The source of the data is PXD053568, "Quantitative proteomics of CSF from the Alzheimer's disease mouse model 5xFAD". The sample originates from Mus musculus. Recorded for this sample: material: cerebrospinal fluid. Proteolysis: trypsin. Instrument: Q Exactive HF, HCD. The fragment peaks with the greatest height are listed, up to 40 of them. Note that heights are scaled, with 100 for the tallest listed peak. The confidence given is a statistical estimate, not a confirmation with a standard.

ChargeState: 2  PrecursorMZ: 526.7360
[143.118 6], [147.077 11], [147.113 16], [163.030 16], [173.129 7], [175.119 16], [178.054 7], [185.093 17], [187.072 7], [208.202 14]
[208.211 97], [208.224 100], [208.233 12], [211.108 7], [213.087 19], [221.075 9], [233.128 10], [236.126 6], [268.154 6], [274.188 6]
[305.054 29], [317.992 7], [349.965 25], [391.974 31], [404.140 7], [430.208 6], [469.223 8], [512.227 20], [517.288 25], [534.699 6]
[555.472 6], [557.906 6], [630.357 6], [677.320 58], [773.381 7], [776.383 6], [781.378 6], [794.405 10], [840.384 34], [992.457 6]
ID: DPYC(+57.02)GWVR
Estimated probability: 99%
Molecular formula: C47H65N13O13S
Share of listed intensity explained: 28%
Cleavages seen: 6 of 7
Protein: Semaphorin-6A (Sema6a, O35464)
Residues: 530-537
Observed mass: 1051.457 Da
Order not shown by the fragments: G5-W6
Matched peaks: 175.119 (y1), 185.093 (a2), 213.087 (b2), 274.188 (y2), 404.140 (internal C(+57.02)GW), 469.223 (y7(2+)), 517.288 (y4), 677.320 (y5), 840.384 (y6)